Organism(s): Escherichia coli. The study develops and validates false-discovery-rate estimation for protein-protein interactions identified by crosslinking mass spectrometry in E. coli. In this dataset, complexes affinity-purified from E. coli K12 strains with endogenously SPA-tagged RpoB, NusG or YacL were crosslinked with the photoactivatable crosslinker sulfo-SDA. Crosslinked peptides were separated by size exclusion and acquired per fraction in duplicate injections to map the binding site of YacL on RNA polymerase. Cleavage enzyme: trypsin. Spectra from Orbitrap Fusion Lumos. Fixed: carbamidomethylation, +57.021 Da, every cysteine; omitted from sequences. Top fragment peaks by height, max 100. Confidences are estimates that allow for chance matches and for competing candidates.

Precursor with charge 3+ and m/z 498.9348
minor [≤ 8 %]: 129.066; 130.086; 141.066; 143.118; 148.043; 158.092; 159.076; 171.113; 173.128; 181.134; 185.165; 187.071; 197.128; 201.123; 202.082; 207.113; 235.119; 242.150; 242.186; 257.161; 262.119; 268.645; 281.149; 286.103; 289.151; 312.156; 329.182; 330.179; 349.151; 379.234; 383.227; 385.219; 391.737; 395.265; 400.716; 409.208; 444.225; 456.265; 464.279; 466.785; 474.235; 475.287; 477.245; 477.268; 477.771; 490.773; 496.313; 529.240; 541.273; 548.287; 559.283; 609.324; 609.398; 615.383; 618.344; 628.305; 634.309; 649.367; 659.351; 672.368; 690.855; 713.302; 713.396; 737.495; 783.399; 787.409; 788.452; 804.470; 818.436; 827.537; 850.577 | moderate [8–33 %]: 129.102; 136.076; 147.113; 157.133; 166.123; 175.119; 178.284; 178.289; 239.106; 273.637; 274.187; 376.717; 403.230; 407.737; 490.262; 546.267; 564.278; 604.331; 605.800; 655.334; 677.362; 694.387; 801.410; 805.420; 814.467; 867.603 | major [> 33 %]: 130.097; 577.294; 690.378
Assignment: KSNFSLQLSSEVR
Conf.: 99%
Formula: C64H107N19O22; Error: -0.8 ppm; Backbone bonds with an ion: 10 of 12; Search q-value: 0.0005; Stretches of unproven order: K1-N3
What each peak is: 158.092 [y1-NH3]; 173.128 [internal-SL-CO]; 175.119 [y1]; 201.123 [internal-SL]; 202.082 [internal-SN]; 242.150 [internal-LQ]; 257.161 [y2-NH3]; 262.119 [internal-NF]; 273.637 [b5-H2O 2+]; 274.187 [y2]; 289.151 [y5 2+]; 329.182 [internal-SLQ]; 330.179 [b3]; 349.151 [internal-SNF]; 385.219 [y3-H2O]; 400.716 [y7-H2O 2+]; 403.230 [y3]; 477.245 [b4]; 490.262 [y4]; 546.267 [b5-H2O]; 559.283 [y5-H2O]; 564.278 [b5]; 577.294 [y5]; 649.367 [a6]; 659.351 [b6-H2O]; 672.368 [y6-H2O]; 677.362 [b6]; 690.378 [y6]; 787.409 [b7-H2O]; 801.410 [y7-NH3]; 805.420 [b7]; 818.436 [y7]